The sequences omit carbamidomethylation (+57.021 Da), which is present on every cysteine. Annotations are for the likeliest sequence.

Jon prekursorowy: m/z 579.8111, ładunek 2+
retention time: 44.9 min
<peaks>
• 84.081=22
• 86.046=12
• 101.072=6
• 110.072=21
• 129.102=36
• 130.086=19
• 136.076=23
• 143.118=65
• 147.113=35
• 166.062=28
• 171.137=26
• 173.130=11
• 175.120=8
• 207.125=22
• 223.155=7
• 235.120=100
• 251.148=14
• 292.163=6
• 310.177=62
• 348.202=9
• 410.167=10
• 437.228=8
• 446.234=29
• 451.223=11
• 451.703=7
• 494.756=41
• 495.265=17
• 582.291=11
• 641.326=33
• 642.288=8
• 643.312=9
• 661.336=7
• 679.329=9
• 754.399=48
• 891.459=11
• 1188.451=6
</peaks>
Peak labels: y1+ 147.113, y2+ 310.177, y6+ 754.399, y7+ 891.459, y7++ 446.234, y8++ 494.756, y1-H2O+ 129.102, y1-NH3+ 130.086, y7-H2O++ 437.228, a2+ 143.118, int. PH-CO 207.125, int. PH 235.120, int. PHL 348.202, immonium K-NH3 84.081, immonium H 110.072, immonium Y 136.076
Top candidate: AVPHLTTEYK [very high]
Elemental formula: C53H83N13O16; Precursor mass error: -0.4 ppm; Source protein: Phosphoenolpyruvate carboxylase (ppc, Q97QX6); Residues: 216-225; Protein's organism: Streptococcus pneumoniae

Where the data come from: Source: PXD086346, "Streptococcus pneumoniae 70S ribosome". Taxonomy: Streptococcus pneumoniae TIGR4. Experimental condition: strain: TIGR4; material: purified 70S ribosome; extract: in-gel trypsin digest, three gel slices. Enzyme used for proteolysis: trypsin. Acquisition instrument: Q Exactive HF.